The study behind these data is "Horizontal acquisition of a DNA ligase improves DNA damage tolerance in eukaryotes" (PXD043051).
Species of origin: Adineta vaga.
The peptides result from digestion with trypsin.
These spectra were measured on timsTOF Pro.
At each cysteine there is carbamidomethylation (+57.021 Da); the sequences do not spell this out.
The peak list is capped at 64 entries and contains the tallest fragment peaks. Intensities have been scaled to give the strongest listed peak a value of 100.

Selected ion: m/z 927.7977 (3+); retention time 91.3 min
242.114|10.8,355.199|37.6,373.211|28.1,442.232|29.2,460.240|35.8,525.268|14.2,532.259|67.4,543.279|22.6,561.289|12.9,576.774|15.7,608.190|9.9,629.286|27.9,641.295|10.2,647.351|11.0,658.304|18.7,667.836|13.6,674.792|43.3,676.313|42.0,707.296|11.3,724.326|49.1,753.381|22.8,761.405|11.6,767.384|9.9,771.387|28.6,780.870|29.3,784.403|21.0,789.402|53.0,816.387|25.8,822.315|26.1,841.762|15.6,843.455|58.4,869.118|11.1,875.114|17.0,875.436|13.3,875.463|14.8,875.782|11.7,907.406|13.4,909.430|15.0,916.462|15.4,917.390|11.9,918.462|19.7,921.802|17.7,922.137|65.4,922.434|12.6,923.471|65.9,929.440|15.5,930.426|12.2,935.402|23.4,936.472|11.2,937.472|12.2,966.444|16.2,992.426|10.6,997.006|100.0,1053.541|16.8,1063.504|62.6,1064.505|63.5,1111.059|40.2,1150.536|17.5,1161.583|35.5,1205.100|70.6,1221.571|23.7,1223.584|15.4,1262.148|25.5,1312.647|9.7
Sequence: SATLSTDIFCPSFTGLHFEVSPIVR
Reliability: 90%
PTMs: only the fixed ones
Molecular formula: C126H193N31O38S
Calculated monoisotopic mass: 2780.3844 Da
Error: -4.7 ppm
Intensity explained: 48%
Backbone bonds with an ion: 8 of 24
Observed mass: 2780.371 Da
Order not shown by the fragments: S1-A2, T3-L4, P11-R25
Assigned peaks:
b3-H2O: 242.114
b4-H2O: 355.199
b4: 373.211
b5-H2O: 442.232
b5: 460.240
b6-H2O: 543.279
b6: 561.289
b7-H2O: 658.304
b7: 676.313
a8: 761.405
b8-H2O: 771.387
b8: 789.402
y15²⁺: 843.455
y23³⁺: 875.114
b17-H2O²⁺: 909.430
b9-H2O: 918.462
precursor-H2O³⁺: 921.802
y16²⁺: 923.471
b9: 936.472
b9 13C: 937.472
y17²⁺: 997.006
y18²⁺: 1053.541
y19²⁺: 1111.059
y20²⁺: 1161.583
y21²⁺: 1205.100
Probably mixed in: TIDDFDDIGPCVVLASPGMMQSGLSR [z=3] - y6 647.351, b7 822.315, b8 935.402, y9 966.444, b9 992.426, y10 1063.504, y11 1150.536, y12 1221.571